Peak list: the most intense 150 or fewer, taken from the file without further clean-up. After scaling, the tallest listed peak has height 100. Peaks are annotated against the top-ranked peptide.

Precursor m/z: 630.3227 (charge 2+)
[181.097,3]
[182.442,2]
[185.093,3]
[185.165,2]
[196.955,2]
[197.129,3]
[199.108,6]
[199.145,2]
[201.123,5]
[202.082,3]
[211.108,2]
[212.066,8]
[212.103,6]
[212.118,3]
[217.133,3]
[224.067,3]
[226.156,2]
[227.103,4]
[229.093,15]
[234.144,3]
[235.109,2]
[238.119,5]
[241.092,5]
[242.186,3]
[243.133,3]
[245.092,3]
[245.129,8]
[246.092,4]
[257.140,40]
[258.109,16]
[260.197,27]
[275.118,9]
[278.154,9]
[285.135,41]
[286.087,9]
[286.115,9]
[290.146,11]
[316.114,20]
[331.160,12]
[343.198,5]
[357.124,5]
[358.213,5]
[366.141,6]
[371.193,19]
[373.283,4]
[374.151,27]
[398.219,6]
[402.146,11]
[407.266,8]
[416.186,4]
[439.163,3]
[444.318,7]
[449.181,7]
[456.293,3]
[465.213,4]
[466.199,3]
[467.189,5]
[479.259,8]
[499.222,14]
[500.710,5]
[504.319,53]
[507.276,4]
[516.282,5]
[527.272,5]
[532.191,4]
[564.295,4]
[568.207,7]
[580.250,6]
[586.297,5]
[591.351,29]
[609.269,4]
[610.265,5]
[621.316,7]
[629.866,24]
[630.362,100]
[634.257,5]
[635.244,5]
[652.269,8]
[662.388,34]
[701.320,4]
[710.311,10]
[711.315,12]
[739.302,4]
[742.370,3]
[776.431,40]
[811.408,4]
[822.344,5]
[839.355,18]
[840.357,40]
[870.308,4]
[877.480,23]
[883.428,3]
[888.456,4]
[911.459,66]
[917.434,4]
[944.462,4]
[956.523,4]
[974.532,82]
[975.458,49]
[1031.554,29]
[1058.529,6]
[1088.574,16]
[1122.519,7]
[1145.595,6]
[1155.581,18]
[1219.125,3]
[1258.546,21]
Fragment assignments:
| m/z | ion |
|---|---|
| 974.532 | y9 |
| 504.319 | y4 |
| 776.431 | y7 |
| 662.388 | y6 |
| 591.351 | y5 |
| 1031.554 | y10 |
| 260.197 | y2 |
| 877.480 | y8 |
| 1088.574 | y11 |
| 229.093 | b3 |
| 286.115 | b4 |
| 652.269 | b8-NH3 |
| 212.066 | b3-NH3 |
| 407.266 | y3 |
| 479.259 | y9-NH3^2+ |
| 621.316 | precursor-H2O^2+ |
| 212.103 | internal GGP |
| 1145.595 | y12 |
| 366.141 | b5-NH3 |
| 580.250 | b7-H2O |
| 516.282 | y10^2+ |
| 358.213 | internal PFI |
| 467.189 | b6-NH3 |
| 507.276 | y10-H2O^2+ |
| 739.302 | b9-NH3 |
| 956.523 | y9-H2O |
| 564.295 | y12-H2O^2+ |
| 242.186 | y2-H2O |
Putative IDs:
* NGGGPTNASPFIK: 0.99
Formula: C55H86N16O18
Calculated monoisotopic mass: 1258.6306 Da
Precursor mass error: +0.2 ppm
Matched intensity: 35%
Backbone bonds with an ion: 11 of 12
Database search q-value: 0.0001
From protein: Transcription initiation factor IIF subunit alpha (TFG1, P41895)
Protein's organism: Saccharomyces cerevisiae
Neutral mass: 1258.631 Da

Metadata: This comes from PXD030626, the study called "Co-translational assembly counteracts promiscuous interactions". Sample source (organism): Saccharomyces cerevisiae. The study asks whether structural motifs in yeast nucleoporins drive co-translational assembly of nuclear pore subcomplexes. Quantitative mass spectrometry of StrepII-tagged Nsp1 pull-downs compared complex composition between Nup57 wild-type and Nup57 mutant strains (alpha-beta domain deletion and CCS1 chimeras with Nup82). Sample details: material: affinity pull-down eluate. Peptides were produced with trypsin as the protease. Recorded on Orbitrap Fusion Lumos. Processing: isotope clusters collapsed and converted to charge 1; other peaks left as measured.